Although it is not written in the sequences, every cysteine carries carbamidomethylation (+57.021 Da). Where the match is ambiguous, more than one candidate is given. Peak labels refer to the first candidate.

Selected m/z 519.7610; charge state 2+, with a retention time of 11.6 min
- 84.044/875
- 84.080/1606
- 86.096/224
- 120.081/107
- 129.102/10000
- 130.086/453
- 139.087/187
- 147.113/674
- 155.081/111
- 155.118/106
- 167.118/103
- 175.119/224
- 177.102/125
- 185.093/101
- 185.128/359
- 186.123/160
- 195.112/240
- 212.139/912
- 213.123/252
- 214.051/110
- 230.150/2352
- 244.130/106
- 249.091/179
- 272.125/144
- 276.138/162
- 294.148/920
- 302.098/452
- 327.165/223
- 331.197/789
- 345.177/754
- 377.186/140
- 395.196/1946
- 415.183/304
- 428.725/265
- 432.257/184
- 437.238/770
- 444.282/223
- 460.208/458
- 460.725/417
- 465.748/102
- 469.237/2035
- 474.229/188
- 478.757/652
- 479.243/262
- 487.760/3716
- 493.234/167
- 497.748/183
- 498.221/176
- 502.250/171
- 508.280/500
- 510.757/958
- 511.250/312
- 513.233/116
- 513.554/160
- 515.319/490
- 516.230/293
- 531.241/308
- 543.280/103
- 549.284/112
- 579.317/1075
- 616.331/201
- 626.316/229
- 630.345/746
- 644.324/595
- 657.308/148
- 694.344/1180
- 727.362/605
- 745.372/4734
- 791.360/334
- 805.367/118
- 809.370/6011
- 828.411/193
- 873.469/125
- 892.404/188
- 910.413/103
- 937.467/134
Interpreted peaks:
mz,ion
147.113,y1+ +K
294.148,y2+ +M(+15.99)
395.196,y3+ +T
508.280,y4+ +I
579.317,y5+ +A
694.344,y6+ +D
809.370,y7+ +D
937.467,y8+ +K
469.237,y8++
230.150,b2+ +TK
345.177,b3+ +D
460.208,b4+ +D
531.241,b5+ +A
644.324,b6+ +I
745.372,b7+ +T
892.404,b8+ +M(+15.99)
129.102,y1-H2O+
130.086,y1-NH3+
276.138,y2-H2O+
331.197,y3-CH4SO+
377.186,y3-H2O+
444.282,y4-CH4SO+
515.319,y5-CH4SO+
630.345,y6-CH4SO+
791.360,y7-H2O+
873.469,y8-CH4SO+
437.238,y8-CH4SO++
460.725,y8-NH3++
212.139,b2-H2O+
213.123,b2-NH3+
327.165,b3-H2O+
513.233,b5-H2O+
626.316,b6-H2O+
727.362,b7-H2O+
828.411,b8-CH4SO+
616.331,a6+
487.760,prec-CH4SO++
510.757,prec-H2O++
511.250,prec-NH3++
185.128,internal AI
244.130,internal KD
249.091,internal TM(+15.99)
302.098,internal DDA
415.183,internal DDAI
84.080,imm K-NH3
86.096,imm L/I
Peptide call: TKDDAITM(+15.99)K
Probability correct: 99%
Theoretical neutral mass: 1037.5063 Da; Matched intensity: 89%; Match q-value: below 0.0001; Organism: Pisum sativum; Observed mass: 1037.507 Da; Residues the ladder does not order: none

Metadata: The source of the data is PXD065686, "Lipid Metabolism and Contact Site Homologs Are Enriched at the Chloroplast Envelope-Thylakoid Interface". Material from Lathyrus oleraceus was analysed. Sample details: material: chloroplast membrane fraction; extract: sucrose gradient membrane fraction, in-gel tryptic digest. Digest: trypsin. Analysis was carried out on Orbitrap Eclipse.